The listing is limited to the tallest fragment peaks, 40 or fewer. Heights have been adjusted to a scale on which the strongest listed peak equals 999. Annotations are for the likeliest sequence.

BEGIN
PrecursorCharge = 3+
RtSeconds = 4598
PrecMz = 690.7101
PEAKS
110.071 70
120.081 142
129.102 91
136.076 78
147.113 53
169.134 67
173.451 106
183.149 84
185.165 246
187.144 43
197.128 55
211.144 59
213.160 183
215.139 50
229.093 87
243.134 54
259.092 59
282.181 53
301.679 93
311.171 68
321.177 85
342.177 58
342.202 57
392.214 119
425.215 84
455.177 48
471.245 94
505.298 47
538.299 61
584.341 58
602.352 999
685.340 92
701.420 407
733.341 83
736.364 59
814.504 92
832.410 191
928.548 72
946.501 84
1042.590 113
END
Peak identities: 147.113: y1+; 321.177: y3+; 392.214: y4+; 505.298: y5+; 602.352: y6+; 301.679: y6++; 701.420: y7+; 814.504: y8+; 928.548: y9+; 1042.590: y10+; 213.160: b2+; 342.202: b3+; 471.245: b4+; 685.340: b6+; 832.410: b7+; 129.102: y1-H2O+; 584.341: y6-H2O+; 185.165: a2+; 169.134: PV-CO internal; 183.149: PL-CO internal; 197.128: PV internal; 211.144: PL internal; 215.139: LE-CO internal; 229.093: NN internal; 243.134: LE internal; 259.092: EE internal; 282.181: PLA internal; 311.171: PVN internal; 342.177: NNL internal; 425.215: PVNN internal; 538.299: PVNNL internal; 120.081: immonium F
Candidates, best first:
1. VLEEVDFPVNNLVPLASSK	0.99
Modifications: none
Elemental formula: C94H152N22O30
Calculated monoisotopic mass: 2069.1045 Da
Explained intensity: 88%
Neutral mass: 2069.108 Da

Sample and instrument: Species listed for the study: Sulfurospirillum multivorans and Sulfurospirillum cavolei NBRC 109482. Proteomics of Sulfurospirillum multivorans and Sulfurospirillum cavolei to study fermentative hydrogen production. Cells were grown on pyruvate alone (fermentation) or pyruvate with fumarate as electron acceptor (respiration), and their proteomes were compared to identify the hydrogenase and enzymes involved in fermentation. Sample conditions: material: cells; extract: crude extract, short SDS gel cleanup. Digestion protease: trypsin. Spectra were acquired by HCD fragmentation; the instrument was Orbitrap Fusion.